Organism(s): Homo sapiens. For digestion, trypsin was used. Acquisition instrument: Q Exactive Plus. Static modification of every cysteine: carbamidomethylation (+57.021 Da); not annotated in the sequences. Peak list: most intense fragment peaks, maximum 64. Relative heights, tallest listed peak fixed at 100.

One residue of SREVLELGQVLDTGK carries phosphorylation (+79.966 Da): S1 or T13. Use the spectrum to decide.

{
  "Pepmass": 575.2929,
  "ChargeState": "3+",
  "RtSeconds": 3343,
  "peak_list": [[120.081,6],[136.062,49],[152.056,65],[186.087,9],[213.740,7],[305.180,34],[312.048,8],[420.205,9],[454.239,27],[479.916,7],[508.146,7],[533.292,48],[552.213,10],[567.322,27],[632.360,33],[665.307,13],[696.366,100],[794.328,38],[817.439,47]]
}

S(ph)REVLELGQVLDTGK, with S1 as the site. Localization to S1 is in line with y3 at 305.180, y5 at 533.292 and y8 at 817.439; localization to T13 is not.

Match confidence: very high
Annotated peaks: {"y3": 305.180, "y4": 420.205, "y5": 533.292, "y6": 632.360, "y8": 817.439, "b4": 552.213, "b5": 665.307, "b4-H3PO4": 454.239, "b5-H3PO4": 567.322, "b6-H3PO4": 696.366, "internal-GQ": 186.087}